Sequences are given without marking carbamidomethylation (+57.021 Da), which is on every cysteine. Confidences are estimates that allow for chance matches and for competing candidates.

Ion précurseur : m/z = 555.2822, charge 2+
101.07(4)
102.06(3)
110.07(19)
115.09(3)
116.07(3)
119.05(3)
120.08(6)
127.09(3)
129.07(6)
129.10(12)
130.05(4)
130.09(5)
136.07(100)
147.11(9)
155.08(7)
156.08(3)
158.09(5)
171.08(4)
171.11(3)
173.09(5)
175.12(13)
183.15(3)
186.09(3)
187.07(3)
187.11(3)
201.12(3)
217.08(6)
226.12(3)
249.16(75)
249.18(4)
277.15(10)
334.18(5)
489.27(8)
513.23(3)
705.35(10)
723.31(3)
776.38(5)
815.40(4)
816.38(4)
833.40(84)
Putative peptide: YIGASEQSVR, probability 99%
Formula: C47H76N14O17; Calculated mass: 1108.5513 Da; Precursor error: -1.3 ppm; Matched intensity: 76%; Bonds covered: 5 of 9; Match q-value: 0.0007; Protein: Peroxisomal ATPase PEX1 (DASC09_043630, A0AAV5QQ47); Residues: 817-826; Measured neutral mass: 1108.550 Da
Peak labels: 175.12: y1, 489.27: y4, 705.35: y6, 776.38: y7, 833.40: y8, 277.15: b2, 334.18: b3, 158.09: y1-NH3, 815.40: y8-H2O, 816.38: y8-NH3, 249.16: a2, 129.07: int. GA, 171.11: int. IG, 187.11: int. SV, 217.08: int. SE, 101.07: Q immonium, 102.06: E immonium, 136.07: Y immonium

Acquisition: Species: Saccharomycopsis capsularis. Sample details: strain: CBS5638; material: cells; time: 3 days (vegetative growth); medium: YPD agar. Proteins were proteolysed with trypsin. Acquisition: HCD on Q Exactive.